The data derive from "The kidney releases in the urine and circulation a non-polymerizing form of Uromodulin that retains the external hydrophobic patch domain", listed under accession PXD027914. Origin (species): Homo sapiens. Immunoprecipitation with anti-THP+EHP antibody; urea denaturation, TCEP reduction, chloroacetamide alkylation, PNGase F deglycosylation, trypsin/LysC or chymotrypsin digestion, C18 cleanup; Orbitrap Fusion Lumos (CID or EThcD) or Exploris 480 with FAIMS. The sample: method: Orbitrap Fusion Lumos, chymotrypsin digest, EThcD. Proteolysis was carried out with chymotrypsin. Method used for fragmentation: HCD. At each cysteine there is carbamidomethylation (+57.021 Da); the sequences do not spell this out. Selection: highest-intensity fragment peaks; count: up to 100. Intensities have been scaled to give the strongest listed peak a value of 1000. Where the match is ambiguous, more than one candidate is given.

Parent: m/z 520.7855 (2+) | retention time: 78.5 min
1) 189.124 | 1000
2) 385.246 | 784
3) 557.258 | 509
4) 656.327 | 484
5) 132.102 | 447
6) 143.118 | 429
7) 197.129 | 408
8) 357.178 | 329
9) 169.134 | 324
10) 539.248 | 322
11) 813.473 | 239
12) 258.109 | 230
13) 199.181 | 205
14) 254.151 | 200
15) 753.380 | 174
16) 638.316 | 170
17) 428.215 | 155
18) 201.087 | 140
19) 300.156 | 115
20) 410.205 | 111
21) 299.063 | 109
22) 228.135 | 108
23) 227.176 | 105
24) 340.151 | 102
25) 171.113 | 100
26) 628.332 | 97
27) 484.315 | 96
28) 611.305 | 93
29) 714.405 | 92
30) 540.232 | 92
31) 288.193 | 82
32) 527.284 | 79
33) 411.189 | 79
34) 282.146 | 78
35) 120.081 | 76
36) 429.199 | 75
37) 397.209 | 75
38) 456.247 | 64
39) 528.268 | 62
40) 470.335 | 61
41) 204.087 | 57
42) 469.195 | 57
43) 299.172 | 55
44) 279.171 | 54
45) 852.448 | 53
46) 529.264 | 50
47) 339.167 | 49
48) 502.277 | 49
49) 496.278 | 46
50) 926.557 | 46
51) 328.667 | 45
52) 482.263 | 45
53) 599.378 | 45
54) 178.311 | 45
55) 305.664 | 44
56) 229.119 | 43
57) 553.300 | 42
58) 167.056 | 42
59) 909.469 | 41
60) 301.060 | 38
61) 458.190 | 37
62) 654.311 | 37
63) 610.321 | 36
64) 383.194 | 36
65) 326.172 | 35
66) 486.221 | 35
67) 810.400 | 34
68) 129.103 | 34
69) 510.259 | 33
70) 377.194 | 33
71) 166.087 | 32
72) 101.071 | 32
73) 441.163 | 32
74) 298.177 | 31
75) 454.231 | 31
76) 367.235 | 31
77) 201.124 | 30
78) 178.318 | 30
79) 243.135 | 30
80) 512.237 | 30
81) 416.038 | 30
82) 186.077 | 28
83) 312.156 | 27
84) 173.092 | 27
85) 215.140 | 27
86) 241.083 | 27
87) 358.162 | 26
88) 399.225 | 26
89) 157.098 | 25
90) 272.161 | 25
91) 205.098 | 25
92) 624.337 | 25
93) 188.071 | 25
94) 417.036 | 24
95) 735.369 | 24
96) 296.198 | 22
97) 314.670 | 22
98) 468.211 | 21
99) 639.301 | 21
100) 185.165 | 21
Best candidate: EAVQEVPVGL
Probability: 99%
Modified residues: none
Elemental formula: C46H77N11O16
Monoisotopic mass: 1039.5550 Da
Intensity explained: 69%
Backbone bonds with an ion: 8 of 9
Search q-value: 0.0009
Order not shown by the fragments: E1-A2
Ions assigned:
132.102	y1
189.124	y2
288.193	y3
385.246	y4
484.315	y5
201.087	b2
300.156	b3
428.215	b4
557.258	b5
656.327	b6
753.380	b7
852.448	b8
909.469	b9
171.113	y2-H2O
367.235	y4-H2O
282.146	b3-H2O
410.205	b4-H2O
411.189	b4-NH3
539.248	b5-H2O
540.232	b5-NH3
638.316	b6-H2O
639.301	b6-NH3
735.369	b7-H2O
173.092	a2
272.161	a3
529.264	a5
628.332	a6
129.103	int VG-CO
157.098	int VG
169.134	int VP-CO
197.129	int VP
201.124	int EV-CO
228.135	int VQ
229.119	int EV
254.151	int PVG
258.109	int QE
296.198	int VPV
299.172	int AVQ
326.172	int EVP
339.167	int VQE-H2O
357.178	int VQE
454.231	int QEVP
456.247	int VQEV
101.071	immonium Q